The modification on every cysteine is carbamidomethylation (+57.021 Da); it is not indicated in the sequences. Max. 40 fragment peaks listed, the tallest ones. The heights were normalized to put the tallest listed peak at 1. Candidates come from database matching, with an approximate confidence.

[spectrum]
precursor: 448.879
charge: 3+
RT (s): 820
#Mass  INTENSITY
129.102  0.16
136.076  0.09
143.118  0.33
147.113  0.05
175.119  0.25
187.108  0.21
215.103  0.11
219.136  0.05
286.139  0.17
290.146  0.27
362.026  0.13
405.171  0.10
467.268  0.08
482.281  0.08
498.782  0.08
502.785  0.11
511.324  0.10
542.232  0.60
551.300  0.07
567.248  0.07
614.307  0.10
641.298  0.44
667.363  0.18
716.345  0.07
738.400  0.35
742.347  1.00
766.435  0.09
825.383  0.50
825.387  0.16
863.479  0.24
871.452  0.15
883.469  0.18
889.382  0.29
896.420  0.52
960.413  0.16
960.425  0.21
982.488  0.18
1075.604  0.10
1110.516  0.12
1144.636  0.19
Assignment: GLDVAM(+15.99)TVHDDR
Conf.: 0.99
Alternatives: none
Mods: oxidation on M6
Formula: C54H89N17O21S
Backbone bonds with an ion: 9 of 11
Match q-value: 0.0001
Protein match: Aminomethyltransferase (CHLRE_03g193750v5, A0A2K3DYI9)
Protein's organism: Chlamydomonas reinhardtii
Precursor neutral mass: 1343.615 Da
Peak labels:
y1	175.119
y2	290.146
y3	405.171
y4	542.232
y5	641.298
y6	742.347
y7	889.382
y8	960.425
b3	286.139
y7-CH4SO	825.383
y8-CH4SO	896.420
y10-CH4SO	1110.516
a2	143.118
internal-DV-CO	187.108
internal-DV	215.103

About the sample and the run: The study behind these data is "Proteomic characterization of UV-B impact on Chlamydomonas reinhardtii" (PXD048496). Source organism: Chlamydomonas reinhardtii. Sample conditions: material: cells, membrane-enriched pellet; treatment: control (UV-B blocked); time: 16 h; medium: High Salt Medium. The protease used was trypsin. Run on Q Exactive HF.